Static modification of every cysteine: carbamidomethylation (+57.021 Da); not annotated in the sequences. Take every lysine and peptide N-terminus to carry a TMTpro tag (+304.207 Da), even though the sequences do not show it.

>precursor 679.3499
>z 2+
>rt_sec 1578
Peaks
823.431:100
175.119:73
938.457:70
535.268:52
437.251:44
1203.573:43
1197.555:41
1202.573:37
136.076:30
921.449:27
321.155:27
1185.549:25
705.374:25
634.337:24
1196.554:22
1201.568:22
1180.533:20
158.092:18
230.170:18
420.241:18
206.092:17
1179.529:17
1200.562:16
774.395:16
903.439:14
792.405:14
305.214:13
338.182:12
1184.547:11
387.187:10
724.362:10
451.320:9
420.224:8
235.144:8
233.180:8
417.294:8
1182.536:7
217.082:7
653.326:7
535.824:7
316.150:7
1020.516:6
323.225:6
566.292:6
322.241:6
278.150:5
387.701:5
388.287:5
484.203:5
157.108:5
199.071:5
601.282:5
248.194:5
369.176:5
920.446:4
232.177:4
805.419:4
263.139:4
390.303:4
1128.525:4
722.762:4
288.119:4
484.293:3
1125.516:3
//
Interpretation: DDVASEVYR, secure
Modified residues: only the fixed ones
Elemental formula: C52[13C]7H93N13[15N]2O21
Precursor mass error: +0.5 ppm
Explained intensity: 63%
Bonds covered: 8 of 8
Order not fixed by the main ion series: none
Marked peaks:
- 175.119: y1
- 338.182: y2
- 437.251: y3
- 566.292: y4
- 653.326: y5
- 724.362: y6
- 823.431: y7
- 938.457: y8
- 420.241: b1
- 535.268: b2
- 634.337: b3
- 705.374: b4
- 792.405: b5
- 921.449: b6
- 1020.516: b7
- 157.108: y1-H2O
- 158.092: y1-NH3
- 321.155: y2-NH3
- 420.224: y3-NH3
- 805.419: y7-H2O
- 920.446: y8-H2O
- 774.395: b5-H2O
- 903.439: b6-H2O
- 199.071: int(SE-H2O)
- 217.082: int(SE)
- 235.144: int(VY-CO)
- 263.139: int(VY)
- 288.119: int(ASE)
- 316.150: int(SEV)
- 387.187: int(VASE)
- 136.076: immonium Y
- 305.214: whole tag

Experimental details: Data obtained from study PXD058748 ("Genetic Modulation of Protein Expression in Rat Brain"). Organism: Rattus norvegicus. The sample: material: whole brain. The enzyme used for digestion was trypsin. Spectra were recorded on Orbitrap Fusion using HCD fragmentation.